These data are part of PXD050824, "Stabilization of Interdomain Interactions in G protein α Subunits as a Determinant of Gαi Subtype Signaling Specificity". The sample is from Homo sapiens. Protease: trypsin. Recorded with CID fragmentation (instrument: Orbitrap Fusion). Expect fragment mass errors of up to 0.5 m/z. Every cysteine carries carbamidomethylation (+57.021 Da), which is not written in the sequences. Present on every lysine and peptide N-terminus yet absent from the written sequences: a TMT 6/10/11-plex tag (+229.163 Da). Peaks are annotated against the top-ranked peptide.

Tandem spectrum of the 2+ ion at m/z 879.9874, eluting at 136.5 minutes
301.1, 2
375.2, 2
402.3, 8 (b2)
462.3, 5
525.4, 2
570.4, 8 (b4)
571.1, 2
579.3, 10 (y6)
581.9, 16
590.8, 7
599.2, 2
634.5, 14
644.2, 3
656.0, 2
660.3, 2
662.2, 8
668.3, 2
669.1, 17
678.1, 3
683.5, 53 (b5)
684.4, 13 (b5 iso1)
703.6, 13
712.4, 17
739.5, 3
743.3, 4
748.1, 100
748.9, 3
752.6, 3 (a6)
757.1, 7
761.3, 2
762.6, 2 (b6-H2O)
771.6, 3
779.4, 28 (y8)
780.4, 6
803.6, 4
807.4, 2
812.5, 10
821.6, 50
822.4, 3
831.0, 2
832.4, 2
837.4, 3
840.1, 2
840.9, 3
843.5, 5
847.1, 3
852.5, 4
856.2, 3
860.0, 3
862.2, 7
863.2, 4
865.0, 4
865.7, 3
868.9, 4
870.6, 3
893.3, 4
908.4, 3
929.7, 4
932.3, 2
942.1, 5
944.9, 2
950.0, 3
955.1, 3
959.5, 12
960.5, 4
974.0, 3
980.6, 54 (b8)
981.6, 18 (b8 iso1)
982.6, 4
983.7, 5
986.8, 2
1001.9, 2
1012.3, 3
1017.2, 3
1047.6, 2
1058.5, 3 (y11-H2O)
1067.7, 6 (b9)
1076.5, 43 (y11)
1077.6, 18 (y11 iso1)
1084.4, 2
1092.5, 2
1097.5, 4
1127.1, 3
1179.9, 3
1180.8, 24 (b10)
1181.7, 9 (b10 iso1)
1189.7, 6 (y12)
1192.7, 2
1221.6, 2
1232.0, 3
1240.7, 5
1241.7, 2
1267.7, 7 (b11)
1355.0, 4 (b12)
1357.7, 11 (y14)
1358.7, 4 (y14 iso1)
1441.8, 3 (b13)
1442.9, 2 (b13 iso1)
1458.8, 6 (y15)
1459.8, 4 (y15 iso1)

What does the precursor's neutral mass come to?
Take the m/z, subtract 1.00728, multiply what remains by 2, and you get 1757.960 Da.

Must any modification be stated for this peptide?
Nope.

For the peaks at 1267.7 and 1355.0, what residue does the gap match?
Gap: 87.3 | Match: serine (S) | Residue mass: 87.0

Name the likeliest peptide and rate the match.
ATPALPTVSISSSAEV, probability 99%

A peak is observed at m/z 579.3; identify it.
Ion: y6. m/z: 579.3. Corresponds to the last 6 residues (SSSAEV), charge 1+.